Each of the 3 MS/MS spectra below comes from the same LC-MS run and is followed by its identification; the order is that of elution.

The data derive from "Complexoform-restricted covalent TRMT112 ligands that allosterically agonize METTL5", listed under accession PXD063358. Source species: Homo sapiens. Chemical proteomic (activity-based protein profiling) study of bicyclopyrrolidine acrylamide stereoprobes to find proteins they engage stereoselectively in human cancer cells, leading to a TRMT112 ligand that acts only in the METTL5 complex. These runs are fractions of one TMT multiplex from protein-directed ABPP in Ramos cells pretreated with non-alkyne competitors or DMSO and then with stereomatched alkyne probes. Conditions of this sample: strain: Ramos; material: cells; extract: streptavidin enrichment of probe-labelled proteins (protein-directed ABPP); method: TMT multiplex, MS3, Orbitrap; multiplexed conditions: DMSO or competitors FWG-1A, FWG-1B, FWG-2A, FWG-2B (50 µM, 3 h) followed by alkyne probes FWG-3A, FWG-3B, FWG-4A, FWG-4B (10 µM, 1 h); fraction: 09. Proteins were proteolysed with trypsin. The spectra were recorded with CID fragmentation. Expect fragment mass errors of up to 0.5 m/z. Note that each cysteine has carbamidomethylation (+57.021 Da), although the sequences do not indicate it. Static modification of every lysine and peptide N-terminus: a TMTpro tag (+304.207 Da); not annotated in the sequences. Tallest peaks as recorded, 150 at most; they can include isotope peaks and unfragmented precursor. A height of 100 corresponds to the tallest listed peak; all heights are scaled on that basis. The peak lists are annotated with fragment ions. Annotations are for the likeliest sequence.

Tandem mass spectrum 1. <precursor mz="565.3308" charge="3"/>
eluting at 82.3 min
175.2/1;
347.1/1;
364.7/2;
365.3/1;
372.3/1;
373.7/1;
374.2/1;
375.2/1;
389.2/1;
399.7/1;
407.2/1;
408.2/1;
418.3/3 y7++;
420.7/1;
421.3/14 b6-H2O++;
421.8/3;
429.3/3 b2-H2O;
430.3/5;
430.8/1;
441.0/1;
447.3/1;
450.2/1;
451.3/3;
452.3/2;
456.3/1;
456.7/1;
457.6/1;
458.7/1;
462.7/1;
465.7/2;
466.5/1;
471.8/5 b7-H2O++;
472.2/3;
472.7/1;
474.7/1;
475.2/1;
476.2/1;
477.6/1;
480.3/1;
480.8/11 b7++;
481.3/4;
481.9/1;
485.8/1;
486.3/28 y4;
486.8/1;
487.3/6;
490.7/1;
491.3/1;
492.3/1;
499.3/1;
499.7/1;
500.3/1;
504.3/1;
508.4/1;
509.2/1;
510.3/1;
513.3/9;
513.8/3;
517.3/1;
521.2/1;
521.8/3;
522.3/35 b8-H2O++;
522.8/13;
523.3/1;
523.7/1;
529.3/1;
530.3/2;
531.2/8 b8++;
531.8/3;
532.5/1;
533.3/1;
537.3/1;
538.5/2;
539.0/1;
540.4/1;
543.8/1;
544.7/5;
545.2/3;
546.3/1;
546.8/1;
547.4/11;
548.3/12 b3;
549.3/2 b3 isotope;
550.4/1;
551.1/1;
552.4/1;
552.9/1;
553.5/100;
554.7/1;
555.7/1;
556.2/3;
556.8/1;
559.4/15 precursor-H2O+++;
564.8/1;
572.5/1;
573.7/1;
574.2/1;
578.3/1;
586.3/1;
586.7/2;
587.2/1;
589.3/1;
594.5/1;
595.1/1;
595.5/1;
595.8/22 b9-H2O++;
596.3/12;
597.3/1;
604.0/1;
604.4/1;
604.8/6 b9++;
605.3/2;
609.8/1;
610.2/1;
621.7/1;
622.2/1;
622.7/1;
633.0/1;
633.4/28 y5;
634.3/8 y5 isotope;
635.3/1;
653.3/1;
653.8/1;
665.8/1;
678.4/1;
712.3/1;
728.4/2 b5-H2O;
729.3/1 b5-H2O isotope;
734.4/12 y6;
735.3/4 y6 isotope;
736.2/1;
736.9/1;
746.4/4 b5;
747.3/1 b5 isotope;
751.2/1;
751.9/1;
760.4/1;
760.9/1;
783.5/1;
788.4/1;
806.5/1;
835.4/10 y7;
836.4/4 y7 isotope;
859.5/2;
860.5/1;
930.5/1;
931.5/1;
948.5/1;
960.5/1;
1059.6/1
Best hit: AATPTLTTFPTIR (very strong, 99%)
Chemical formula: C71[13C]7H129N17[15N]2O22
Mass error: -1.7 ppm
Share of listed intensity explained: 46%
Observed mass: 1692.971 Da

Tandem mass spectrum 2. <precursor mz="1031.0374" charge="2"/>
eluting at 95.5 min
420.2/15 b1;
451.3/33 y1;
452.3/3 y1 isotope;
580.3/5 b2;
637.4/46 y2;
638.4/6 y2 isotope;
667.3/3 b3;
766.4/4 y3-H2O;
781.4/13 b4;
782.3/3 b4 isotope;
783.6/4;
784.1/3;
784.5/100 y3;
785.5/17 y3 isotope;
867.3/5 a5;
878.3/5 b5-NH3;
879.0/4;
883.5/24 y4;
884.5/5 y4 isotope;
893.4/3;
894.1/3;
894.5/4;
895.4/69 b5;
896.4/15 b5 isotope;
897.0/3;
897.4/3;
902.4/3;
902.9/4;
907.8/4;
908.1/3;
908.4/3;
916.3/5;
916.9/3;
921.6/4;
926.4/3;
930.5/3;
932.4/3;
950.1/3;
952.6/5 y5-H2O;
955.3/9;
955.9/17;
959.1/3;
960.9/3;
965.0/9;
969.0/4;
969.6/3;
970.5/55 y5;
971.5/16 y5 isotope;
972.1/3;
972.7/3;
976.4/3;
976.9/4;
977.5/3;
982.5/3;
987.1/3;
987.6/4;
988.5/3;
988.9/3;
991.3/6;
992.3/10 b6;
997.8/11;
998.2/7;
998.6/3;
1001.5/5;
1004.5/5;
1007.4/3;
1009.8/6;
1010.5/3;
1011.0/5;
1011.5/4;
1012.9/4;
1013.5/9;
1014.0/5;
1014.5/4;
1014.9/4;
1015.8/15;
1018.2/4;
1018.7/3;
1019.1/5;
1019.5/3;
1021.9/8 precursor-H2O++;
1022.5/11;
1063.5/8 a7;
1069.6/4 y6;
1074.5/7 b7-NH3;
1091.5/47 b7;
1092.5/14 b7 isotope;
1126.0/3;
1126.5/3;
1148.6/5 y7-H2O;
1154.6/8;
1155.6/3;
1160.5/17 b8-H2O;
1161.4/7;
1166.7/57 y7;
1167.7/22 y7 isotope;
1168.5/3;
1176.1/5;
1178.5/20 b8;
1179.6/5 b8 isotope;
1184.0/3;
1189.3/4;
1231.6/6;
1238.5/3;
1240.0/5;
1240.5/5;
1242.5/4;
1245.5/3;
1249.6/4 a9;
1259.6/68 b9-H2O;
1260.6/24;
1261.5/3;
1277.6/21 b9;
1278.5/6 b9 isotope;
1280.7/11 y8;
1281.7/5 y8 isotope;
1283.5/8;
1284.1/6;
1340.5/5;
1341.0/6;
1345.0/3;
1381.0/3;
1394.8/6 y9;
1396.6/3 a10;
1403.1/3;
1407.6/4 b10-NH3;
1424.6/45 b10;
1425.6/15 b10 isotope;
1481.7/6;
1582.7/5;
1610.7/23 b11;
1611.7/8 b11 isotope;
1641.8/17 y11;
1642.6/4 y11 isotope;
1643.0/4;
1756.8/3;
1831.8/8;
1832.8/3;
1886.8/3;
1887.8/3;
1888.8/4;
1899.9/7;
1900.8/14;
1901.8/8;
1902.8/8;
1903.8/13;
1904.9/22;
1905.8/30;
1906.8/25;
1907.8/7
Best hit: DCSNNPVSVFWK (very strong, 99%)
Chemical formula: C80[13C]14H143N19[15N]4O26S
Mass error: -2.1 ppm
Share of listed intensity explained: 62%
Observed mass: 2060.060 Da

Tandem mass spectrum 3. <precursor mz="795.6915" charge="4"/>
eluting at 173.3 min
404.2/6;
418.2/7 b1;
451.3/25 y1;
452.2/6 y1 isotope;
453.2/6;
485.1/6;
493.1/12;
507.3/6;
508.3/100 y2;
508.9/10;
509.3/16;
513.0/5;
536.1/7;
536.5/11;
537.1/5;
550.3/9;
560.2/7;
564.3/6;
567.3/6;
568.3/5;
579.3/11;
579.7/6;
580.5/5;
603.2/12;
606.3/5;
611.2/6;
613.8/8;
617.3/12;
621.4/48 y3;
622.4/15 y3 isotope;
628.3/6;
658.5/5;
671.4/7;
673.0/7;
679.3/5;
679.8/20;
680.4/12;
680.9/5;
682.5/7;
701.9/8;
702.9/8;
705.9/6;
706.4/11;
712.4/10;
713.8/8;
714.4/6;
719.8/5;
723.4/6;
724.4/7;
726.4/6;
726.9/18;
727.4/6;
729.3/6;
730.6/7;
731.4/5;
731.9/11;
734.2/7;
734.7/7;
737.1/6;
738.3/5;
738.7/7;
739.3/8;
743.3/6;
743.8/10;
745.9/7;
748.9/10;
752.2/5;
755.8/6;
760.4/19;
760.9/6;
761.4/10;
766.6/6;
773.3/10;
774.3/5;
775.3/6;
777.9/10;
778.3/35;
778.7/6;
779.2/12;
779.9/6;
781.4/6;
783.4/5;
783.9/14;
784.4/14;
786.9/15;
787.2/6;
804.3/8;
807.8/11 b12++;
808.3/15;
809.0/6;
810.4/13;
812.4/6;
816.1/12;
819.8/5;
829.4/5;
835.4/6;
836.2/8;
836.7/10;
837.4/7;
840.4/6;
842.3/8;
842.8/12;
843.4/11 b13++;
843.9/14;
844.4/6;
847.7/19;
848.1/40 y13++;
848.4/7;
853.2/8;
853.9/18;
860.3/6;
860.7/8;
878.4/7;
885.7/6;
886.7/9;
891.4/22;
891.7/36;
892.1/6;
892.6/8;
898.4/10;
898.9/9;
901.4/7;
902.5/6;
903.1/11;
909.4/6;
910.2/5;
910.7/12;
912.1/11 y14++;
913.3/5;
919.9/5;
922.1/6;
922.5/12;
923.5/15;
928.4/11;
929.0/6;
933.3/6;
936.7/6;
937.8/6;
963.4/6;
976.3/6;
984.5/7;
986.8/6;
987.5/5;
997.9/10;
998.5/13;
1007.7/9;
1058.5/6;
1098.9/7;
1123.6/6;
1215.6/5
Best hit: LPLTALAQNMQEASTQLEDSLLGK (strong, 90%)
Chemical formula: C126[13C]14H237N31[15N]4O45S
Mass error: -1.1 ppm
Share of listed intensity explained: 18%
Observed mass: 3178.737 Da